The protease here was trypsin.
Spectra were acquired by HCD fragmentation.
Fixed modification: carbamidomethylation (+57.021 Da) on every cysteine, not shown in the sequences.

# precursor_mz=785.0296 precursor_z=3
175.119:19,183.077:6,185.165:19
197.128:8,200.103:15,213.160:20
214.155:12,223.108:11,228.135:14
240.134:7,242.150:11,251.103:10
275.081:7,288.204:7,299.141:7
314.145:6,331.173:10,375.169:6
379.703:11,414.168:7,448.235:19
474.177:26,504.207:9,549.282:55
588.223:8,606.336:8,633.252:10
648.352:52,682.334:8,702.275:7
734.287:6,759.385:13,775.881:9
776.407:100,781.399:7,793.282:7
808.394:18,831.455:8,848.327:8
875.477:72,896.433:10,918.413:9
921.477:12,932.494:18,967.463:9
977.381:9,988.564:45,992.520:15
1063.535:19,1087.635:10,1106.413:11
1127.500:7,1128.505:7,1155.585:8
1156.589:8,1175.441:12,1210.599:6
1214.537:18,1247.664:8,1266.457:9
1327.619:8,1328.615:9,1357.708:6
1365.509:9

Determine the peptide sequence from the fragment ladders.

For precursor m/z 785.0296 and charge 3+: neutral mass 2352.067 Da.

The y series goes from the C-terminus, and its starting value is water plus a proton (19.018):
y1 175.119: +156.101 = R
y2 288.204: +113.085 = L/I
y3 448.235: +160.031 = C(+57.02)
y4 549.282: +101.047 = T
y5 648.352: +99.070 = V
y6 776.407: +128.055 = Q
y7 875.477: +99.070 = V
y8 988.564: +113.087 = L/I
y9 1087.635: +99.071 = V
y10 1247.664: +160.029 = C(+57.02)
Whole peptide (MH+) minus the last y ion: 1105.41 = a gap that this step does not resolve

Starting from a proton (1.007), the b series reads from the N-terminus:
b2 200.103: +199.096 = a gap that could be A + Q
b3 314.145: +114.042 = N
b4 474.177: +160.032 = C(+57.02)
b6 734.287: +260.110 = a gap that could be L/I + M(+15.99), or P + Y
b8 977.381: +243.094 = a gap that could be D + Q, or E + N, or G + W
b9 1106.413: +129.032 = E
b10 1266.457: +160.044 = C(+57.02)
b11 1365.509: +99.052 = V

These singly charged ions give only part of the sequence: (199.096 Da)NC(260.110 Da)(243.094 Da)ECVLVQVTCLR. L = Leu or Ile.

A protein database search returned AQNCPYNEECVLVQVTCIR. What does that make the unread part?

- AQ: calculated 199.096, observed 199.096
- PY: calculated 260.116, observed 260.110
- NE: calculated 243.086, observed 243.094
Total: 2352.066 Da calculated, 2352.067 Da from the precursor.

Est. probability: 0.99
Peak annotations: y1 175.119, b2-NH3 183.077, internal VL-CO 185.165, b2 200.103, internal VL 213.160, internal VQ 228.135, internal NC 275.081, y2 288.204, b3 314.145, internal PYN 375.169, y6-H2O(2+) 379.703, y3 448.235, b4 474.177, internal PYNE 504.207, y4 549.282, internal PYNEE 633.252, y5 648.352, b6 734.287, y6-NH3 759.385, y6 776.407, internal PYNEEC 793.282, y7 875.477, b8 977.381, y8 988.564, y9 1087.635, b9 1106.413, y10 1247.664, b10 1266.457, b11 1365.509